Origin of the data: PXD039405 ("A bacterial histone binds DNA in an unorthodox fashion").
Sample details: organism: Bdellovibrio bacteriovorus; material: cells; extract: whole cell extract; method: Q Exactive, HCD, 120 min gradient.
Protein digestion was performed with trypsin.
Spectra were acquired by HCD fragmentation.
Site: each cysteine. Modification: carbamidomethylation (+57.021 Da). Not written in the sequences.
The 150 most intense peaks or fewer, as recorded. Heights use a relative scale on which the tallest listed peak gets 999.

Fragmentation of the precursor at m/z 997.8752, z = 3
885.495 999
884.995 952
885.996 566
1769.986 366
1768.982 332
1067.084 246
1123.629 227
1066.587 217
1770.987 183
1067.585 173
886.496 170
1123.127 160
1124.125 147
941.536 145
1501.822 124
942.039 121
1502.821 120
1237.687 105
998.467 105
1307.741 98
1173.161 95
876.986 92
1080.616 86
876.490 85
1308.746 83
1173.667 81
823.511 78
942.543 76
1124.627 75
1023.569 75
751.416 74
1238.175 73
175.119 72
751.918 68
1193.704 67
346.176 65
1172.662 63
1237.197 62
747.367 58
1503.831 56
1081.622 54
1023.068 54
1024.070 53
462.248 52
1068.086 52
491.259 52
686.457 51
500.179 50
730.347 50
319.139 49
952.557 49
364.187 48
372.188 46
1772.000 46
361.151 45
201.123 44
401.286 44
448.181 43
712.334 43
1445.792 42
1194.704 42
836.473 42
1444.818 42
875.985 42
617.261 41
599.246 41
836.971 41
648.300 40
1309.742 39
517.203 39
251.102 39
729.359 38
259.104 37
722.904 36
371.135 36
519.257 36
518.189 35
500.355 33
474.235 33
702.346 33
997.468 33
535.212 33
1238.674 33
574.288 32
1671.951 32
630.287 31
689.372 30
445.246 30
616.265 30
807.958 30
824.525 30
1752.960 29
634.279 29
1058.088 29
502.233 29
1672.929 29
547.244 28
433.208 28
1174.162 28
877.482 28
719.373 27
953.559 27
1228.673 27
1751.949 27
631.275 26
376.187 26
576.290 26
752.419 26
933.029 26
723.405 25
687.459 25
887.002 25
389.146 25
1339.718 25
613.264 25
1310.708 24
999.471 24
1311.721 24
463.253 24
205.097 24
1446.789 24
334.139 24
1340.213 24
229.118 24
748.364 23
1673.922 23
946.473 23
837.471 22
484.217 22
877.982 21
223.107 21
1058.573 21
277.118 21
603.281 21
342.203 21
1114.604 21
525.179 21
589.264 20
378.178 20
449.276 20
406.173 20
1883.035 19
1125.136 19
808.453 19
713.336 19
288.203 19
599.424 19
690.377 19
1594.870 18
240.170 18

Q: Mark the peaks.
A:
175.119	y(1) +R
288.203	y(2) +I
401.286	y(3) +L
500.355	y(4) +V
599.424	y(5) +V
686.457	y(6) +S
823.511	y(7) +H
952.557	y(8) +E
1080.616	y(9) +Q
1193.704	y(10) +L
1307.741	y(11) +N
722.904	y(12)^2 +H
1501.822	y(13) +G
751.416	y(13)^2
807.958	y(14)^2 +I
836.473	y(15)^2 +G
1768.982	y(16) +P
884.995	y(16)^2
941.536	y(17)^2 +I
1023.068	y(18)^2 +Y
1066.587	y(19)^2 +S
1123.127	y(20)^2 +I
1172.662	y(21)^2 +V
1310.708	y(23)^2 +FE
201.123	b(2) +LS
372.188	b(4) +NG
519.257	b(5) +F
648.300	b(6) +E
747.367	b(7) +V
1751.949	y(16)-NH3
875.985	y(16)-H2O^2
933.029	y(17)-NH3^2
1114.604	y(20)-NH3^2
1228.673	y(22)-NH3^2
502.233	b(5)-NH3
630.287	b(6)-H2O
631.275	b(6)-NH3
729.359	b(7)-H2O
730.347	b(7)-NH3
491.259	a(5)
719.373	a(7)
205.097	GF internal
223.107	SY-CO internal
229.118	EV internal
251.102	SY internal
259.104	SNG internal
277.118	FE internal
319.139	NGF internal
334.139	GFE internal
342.203	EVI internal
346.176	ISY-H2O internal
364.187	ISY internal
376.187	FEV internal
406.173	SNGF internal
433.208	GFEV internal
448.181	NGFE internal
462.248	PGIGH internal
463.253	VISY internal
576.290	PGIGHN internal
687.459	y(6)+i
723.405	y(12)^2+i
748.364	b(7)+i
751.918	y(13)^2+i
752.419	y(13)^2+2i
808.453	y(14)^2+i
836.971	y(15)^2+i
837.471	y(15)^2+2i
876.490	y(16)-H2O^2+i
876.986	y(16)-H2O^2+2i
877.482	y(16)-H2O^2+3i
885.495	y(16)^2+i
885.996	y(16)^2+2i
886.496	y(16)^2+3i
942.039	y(17)^2+i
942.543	y(17)^2+2i
953.559	y(8)+i
1023.569	y(18)^2+i
1024.070	y(18)^2+2i
1067.084	y(19)^2+i
1067.585	y(19)^2+2i
1068.086	y(19)^2+3i
1081.622	y(9)+i
1123.629	y(20)^2+i
1124.125	y(20)^2+2i
1124.627	y(20)^2+3i
1173.161	y(21)^2+i
1173.667	y(21)^2+2i
1174.162	y(21)^2+3i
1194.704	y(10)+i
1308.746	y(11)+i
1309.742	y(11)+2i
1502.821	y(13)+i
1503.831	y(13)+2i
1752.960	y(16)-NH3+i
1769.986	y(16)+i
1770.987	y(16)+2i
1772.000	y(16)+3i

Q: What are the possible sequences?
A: LSNGFEVISYIPGIGHNLQEHSVVLIR
Confidence: confident
Other possibilities: none found

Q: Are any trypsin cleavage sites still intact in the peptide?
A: No, none.

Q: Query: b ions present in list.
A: b2, b4, b5, b6 and b7.

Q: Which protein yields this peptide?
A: Small ribosomal subunit protein uS12 (rpsL, Q6MJ11, Bdellovibrio bacteriovorus), residues 57 to 83.